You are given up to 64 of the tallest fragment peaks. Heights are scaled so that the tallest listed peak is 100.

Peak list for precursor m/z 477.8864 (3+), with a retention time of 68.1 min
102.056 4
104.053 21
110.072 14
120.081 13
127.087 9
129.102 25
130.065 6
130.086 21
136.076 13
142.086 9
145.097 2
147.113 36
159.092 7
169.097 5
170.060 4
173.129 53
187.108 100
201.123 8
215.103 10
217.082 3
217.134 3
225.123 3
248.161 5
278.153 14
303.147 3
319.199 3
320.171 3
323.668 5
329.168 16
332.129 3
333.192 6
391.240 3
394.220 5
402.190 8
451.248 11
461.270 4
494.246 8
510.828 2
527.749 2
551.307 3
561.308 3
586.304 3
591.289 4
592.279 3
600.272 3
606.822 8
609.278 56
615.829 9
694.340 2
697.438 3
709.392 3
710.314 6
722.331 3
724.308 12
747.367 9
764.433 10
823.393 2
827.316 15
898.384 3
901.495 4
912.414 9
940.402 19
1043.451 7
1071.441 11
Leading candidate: DVYRGMTDCLMK (prob. 0.99)
Modifications: none; Formula: C59H98N16O19S3; Theoretical neutral mass: 1430.6356 Da; Protein match: Mitochondrial glutamate carrier 2 (Slc25a18, Q9DB41); Position in protein: 48-59; Organism: Mus musculus
Peak labels: 104.053 M immonium, 129.102 y1-H2O, 130.086 y1-NH3, 136.076 Y immonium, 147.113 y1, 187.108 a2, 215.103 b2, 217.082 internal-TD, 278.153 y2, 320.171 internal-YR, 332.129 internal-DCL, 391.240 y3, 494.246 y4, 527.749 y9(2+), 591.289 b5, 600.272 y10-H2O(2+), 609.278 y5, 694.340 a6, 710.314 y6, 722.331 b6, 898.384 y8
Probable co-eluting peptide: SLESLHGFVAAATK, 3+, precursor 477.59. Ions: 201.123 b2, 248.161 y2, 319.199 y3, 461.270 y5, 764.433 y8, 901.495 y9

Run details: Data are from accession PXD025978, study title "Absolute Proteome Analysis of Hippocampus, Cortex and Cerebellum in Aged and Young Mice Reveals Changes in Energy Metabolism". The specimen is from Mus musculus. Conditions of this sample: strain: C57BL/10J; extract: SDS lysate, MED FASP LysC and trypsin digest. Peptides were generated by digestion with trypsin. Data were collected with HCD fragmentation on Q Exactive HF.